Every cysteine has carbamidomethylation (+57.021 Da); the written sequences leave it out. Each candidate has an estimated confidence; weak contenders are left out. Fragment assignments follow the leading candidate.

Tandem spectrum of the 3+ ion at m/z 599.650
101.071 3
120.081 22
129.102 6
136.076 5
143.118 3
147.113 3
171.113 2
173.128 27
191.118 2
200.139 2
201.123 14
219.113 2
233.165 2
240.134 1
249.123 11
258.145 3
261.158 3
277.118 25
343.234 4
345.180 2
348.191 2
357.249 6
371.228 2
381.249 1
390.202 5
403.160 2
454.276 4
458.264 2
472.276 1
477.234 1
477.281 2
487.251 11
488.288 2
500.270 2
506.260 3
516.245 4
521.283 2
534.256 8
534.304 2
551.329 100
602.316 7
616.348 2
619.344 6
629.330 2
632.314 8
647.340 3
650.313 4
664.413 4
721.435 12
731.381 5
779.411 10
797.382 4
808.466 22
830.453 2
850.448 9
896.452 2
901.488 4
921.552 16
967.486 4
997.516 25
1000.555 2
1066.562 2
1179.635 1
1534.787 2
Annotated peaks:
| m/z | ion |
|---|---|
| 147.113 | y1 |
| 261.158 | y2 |
| 390.202 | y3 |
| 487.251 | y4 |
| 650.313 | y5 |
| 797.382 | y6 |
| 896.452 | y7 |
| 967.486 | y8 |
| 1066.562 | y9 |
| 647.340 | y11++ |
| 632.314 | b6 |
| 731.381 | b7 |
| 830.453 | b8 |
| 901.488 | b9 |
| 1000.555 | b10 |
| 129.102 | y1-H2O |
| 101.071 | Q immonium |
| 120.081 | F immonium |
| 136.076 | Y immonium |
Plausible peptides:
1. KFGGNQVVAVFYPENK (0.99)
Modified residues: none
Explained intensity: 21%
Cleavages seen: 11 of 15
Measured neutral mass: 1795.928 Da
Residues whose order the peaks leave open: K1-N5

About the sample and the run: Sample source (organism): Nicotiana benthamiana. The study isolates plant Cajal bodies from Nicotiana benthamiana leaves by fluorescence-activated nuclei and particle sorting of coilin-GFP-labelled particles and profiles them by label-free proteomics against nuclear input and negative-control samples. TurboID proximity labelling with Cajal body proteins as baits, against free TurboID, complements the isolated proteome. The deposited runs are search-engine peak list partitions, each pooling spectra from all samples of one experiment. Sample conditions: material: leaf nuclear fractions and isolated Cajal bodies; extract: fluorescence-activated sorted nuclei and particles, crosslink reversed; method: label-free, Orbitrap Exploris 480, top20 HCD; pooled peak list. Proteins were digested with trypsin. Peaks come from MaxQuant's processed lists, in which most multiply charged fragments are given as 1+.